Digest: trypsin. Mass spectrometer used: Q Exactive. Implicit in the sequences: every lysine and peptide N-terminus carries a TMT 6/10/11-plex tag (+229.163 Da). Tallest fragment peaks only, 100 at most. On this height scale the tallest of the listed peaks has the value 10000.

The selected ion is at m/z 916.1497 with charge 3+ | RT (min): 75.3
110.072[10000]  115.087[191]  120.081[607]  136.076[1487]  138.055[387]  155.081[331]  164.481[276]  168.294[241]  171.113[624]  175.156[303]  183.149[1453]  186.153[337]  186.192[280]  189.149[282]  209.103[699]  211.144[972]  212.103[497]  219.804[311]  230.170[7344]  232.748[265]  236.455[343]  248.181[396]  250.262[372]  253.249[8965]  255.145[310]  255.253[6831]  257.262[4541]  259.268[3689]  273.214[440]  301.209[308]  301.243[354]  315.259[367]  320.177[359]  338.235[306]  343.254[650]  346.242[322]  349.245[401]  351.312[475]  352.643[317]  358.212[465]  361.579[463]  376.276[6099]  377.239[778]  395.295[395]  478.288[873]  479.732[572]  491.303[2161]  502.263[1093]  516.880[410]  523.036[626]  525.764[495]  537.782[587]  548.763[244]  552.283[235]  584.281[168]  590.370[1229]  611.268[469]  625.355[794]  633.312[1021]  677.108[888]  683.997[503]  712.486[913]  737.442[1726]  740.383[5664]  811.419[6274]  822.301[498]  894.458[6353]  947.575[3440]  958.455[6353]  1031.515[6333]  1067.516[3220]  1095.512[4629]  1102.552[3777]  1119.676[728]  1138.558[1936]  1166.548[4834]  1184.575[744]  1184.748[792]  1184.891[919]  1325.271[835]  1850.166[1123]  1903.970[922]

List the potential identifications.
FTFDAM[+15.9949]HAVAGAYATPIFVDK
Confidence: confident

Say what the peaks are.
imm(H) = 110.07, imm(F) = 120.08, imm(Y) = 136.08, int. AV = 171.11, int. PI-CO = 183.15, int. HA = 209.10, int. PI = 211.14, cleaved tag = 230.17, a1 = 349.25, int. PIF = 358.21, y1 = 376.28, b1 = 377.24, b2 = 478.29, y2 = 491.30, y3 = 590.37, b3 = 625.36, b9++ = 633.31, y4 = 737.44, b4 = 740.38, b5 = 811.42, b6-CH4SO = 894.46, y6 = 947.58, b6 = 958.46, b7-CH4SO = 1031.52, a7 = 1067.52, b7 = 1095.51, b8-CH4SO = 1102.55, a8 = 1138.56, b8 = 1166.55